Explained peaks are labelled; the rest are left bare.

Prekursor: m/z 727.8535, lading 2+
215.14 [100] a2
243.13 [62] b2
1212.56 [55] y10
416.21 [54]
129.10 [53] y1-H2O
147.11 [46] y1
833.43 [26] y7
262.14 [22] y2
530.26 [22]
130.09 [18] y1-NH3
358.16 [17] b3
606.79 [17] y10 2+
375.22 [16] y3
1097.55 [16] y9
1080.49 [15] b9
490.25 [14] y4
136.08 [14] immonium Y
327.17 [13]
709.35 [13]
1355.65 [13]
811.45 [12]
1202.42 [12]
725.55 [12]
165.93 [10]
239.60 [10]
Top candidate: LEDTYTNKDLDK
Confidence in the match: very strong
Other possibilities: nothing close
PTMs: none; Molecular formula: C62H99N15O25; Calculated monoisotopic mass: 1453.6937 Da; Mass error: -0.8 ppm; Share of listed intensity explained: 74%; Bond coverage: 7 of 11; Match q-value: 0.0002; Source protein: Hydroxymethylglutaryl-CoA synthase, mitochondrial (HMGCS2, P54868); Location: 343-354

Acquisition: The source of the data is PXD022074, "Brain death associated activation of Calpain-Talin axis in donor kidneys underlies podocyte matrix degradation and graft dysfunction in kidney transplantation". The sample comes from Homo sapiens. Experimental condition: run type: fraction series; material: kidney cortex biopsy, pooled; fraction: gel slice 14. The proteins underwent trypsin digestion. The spectra were recorded on Q Exactive HF.